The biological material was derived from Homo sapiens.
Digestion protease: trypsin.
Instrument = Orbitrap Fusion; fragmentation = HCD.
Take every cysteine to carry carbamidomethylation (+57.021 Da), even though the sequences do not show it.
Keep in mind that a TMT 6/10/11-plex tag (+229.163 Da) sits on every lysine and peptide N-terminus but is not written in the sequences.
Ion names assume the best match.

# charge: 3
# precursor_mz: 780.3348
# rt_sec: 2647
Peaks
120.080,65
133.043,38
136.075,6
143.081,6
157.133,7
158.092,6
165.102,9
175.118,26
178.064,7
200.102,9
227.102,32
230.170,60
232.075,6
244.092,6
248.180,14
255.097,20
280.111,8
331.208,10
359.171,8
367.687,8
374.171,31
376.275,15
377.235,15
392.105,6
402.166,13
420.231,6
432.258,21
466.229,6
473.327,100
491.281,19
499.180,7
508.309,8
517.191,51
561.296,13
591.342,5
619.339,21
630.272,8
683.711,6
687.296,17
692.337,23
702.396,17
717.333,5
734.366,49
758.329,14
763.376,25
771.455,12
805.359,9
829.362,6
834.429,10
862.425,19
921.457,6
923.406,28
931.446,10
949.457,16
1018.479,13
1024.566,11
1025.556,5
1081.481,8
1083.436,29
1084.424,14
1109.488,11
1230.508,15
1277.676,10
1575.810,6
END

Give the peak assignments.
y1+ +R 175.118, y3+ +GV 331.208, y4+ +T 432.258, y5+ +E 561.296, y6+ +M 692.337, y7+ +A 763.376, y8+ +C 923.406, y9+ +C 1083.436, y10+ +F 1230.508, b1+ +F 377.235, b2+ +N 491.281, b3+ +Q 619.339, b4+ +D 734.366, b5+ +Q 862.425, b6+ +S 949.457, b7+ +C 1109.488, y1-NH3+ 158.092, b4-NH3+ 717.333, b6-H2O+ 931.446, a3+ 591.342, a5+ 834.429, a6+ 921.457, int(CCA) 392.105, F immonium 120.080, C(cam) immonium 133.043, cleaved tag 230.170

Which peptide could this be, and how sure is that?
FNQDQSCFCCAMETGVR
Assignment confidence: high, 99%

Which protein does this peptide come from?
WD repeat domain phosphoinositide-interacting protein 4 (WDR45, Q9Y484), residues 14 to 30.

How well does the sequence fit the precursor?
Error in ppm: +1.0 (calculated m/z 780.3340).

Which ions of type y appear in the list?
y1, y3, y4, y5, y6, y7, y8, y9 and y10.

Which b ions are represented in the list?
b1, b2, b3, b4, b5, b6 and b7.